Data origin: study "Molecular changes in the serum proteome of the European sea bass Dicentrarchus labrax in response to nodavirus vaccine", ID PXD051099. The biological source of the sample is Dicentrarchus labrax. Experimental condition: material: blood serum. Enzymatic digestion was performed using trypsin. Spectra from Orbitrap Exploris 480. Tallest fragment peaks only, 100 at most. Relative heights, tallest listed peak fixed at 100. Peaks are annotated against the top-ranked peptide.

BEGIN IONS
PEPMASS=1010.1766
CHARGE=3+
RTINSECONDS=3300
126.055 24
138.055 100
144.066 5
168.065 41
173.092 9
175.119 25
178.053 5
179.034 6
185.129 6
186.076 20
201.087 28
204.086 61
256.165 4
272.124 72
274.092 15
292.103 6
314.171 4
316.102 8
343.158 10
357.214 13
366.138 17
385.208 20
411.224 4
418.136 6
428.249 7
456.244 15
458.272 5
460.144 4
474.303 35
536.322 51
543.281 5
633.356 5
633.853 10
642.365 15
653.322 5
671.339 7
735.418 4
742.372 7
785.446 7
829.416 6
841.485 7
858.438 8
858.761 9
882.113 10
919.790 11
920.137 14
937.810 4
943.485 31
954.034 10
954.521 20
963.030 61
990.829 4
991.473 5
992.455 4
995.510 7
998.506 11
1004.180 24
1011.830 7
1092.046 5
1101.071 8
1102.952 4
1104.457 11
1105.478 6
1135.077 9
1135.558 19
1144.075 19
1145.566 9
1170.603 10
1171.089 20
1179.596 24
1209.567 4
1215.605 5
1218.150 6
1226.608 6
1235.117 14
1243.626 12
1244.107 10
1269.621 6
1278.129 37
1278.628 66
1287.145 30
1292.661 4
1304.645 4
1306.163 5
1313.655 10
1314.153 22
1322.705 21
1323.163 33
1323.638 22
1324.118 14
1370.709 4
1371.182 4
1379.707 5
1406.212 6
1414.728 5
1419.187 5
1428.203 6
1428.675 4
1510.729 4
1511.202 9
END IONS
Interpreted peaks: 175.119 y1 +R, 474.303 y4 +VVT, 458.272 y8^2, 536.322 y9^2 +R, 642.365 y11^2 +PD, 735.418 y13^2 +SV, 841.485 y15^2 +IV, 963.030 y17^2 +NE, 1144.075 y20^2 +SC[+57.0215]D, 1179.596 y21^2 +A, 1243.626 y22^2 +Q, 1287.145 y23^2 +S, 1414.728 y26^2 +ALA, 943.485 y26^3, 201.087 b2 +AE, 272.124 b3 +A, 385.208 b4 +L, 456.244 b5 +A, 543.281 b6 +S, 671.339 b7 +Q, 742.372 b8 +A, 1104.457 b11 +SC[+57.0215]D, 633.356 y11-H2O^2, 633.853 y11-NH3^2, 954.034 y17-H2O^2, 954.521 y17-NH3^2, 1092.046 y19-NH3^2, 1135.077 y20-H2O^2, 1135.558 y20-NH3^2, 1171.089 y21-NH3^2, 1235.117 y22-NH3^2, 1278.628 y23-NH3^2, 1313.655 y24-H2O^2, 1314.153 y24-NH3^2, 1406.212 y26-NH3^2, 653.322 b7-H2O, 1419.187 b27-NH3^2, 173.092 a2, 357.214 a4, 428.249 a5, 1004.180 parent-H2O^3, 185.129 int AL, 256.165 int ALA, 314.171 int EAL
Hits:
1. AEALASQASC[+57.0215]DNEIVSVPDRGRIDVVTR, 99%
Modifications: carbamidomethylation on C10; Molecular formula: C124H210N40O46S; Mass error: +1.2 ppm; Cleavages seen: 15 of 27; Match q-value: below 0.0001; Neutral mass: 3027.508 Da; Order not shown by the fragments: A1-E2, S9-D11, N12-E13, I14-V15, S16-V17, P18-D19, G21-D24, V25-T27